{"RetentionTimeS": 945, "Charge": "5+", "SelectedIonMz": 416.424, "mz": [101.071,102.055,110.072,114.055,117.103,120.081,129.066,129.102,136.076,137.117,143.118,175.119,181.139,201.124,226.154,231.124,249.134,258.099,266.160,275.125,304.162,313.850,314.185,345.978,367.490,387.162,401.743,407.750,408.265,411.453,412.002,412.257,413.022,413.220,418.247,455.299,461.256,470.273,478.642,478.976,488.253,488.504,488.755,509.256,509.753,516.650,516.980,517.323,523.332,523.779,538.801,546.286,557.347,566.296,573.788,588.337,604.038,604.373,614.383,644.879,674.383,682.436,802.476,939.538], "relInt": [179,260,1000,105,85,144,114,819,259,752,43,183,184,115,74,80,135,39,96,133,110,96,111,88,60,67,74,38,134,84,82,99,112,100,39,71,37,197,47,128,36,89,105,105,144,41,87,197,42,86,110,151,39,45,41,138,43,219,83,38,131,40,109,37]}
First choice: KHHEEEIVHHKKEIER
Probability: 0.99
PTMs: none; Elemental formula: C90H144N30O27; Calculated monoisotopic mass: 2077.0817 Da; Share of listed intensity explained: 37%; Cleavages seen: 10 of 15; Source protein: ATPase inhibitor, mitochondrial (ATP5IF1, Q9UII2); Location: 72-87; Organism: Homo sapiens; Order not shown by the fragments: K1-H2, H3-E6, E13-I14
Ion assignments:
- 102.055: immonium E
- 110.072: immonium H
- 175.119: y1
- 249.134: b2-NH3
- 266.160: b2
- 304.162: y2
- 313.850: y7³⁺
- 314.185: y7³⁺ 13C
- 387.162: b6-NH3²⁺
- 401.743: y6²⁺
- 413.022: p-NH3⁵⁺
- 413.220: p-NH3⁵⁺ 13C
- 470.273: y7²⁺
- 538.801: y8²⁺
- 546.286: y4
- 588.337: y9²⁺
- 644.879: y10²⁺
- 674.383: y5
- 802.476: y6
- 939.538: y7

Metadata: Sampled organism(s): Homo sapiens. The sample: strain: MCF-7; material: cell lysate; method: SILAC, Q Exactive; silac pair: MCF-7 vs MCF-7 control. The sample was digested using trypsin. Note that fragmentation was by HCD.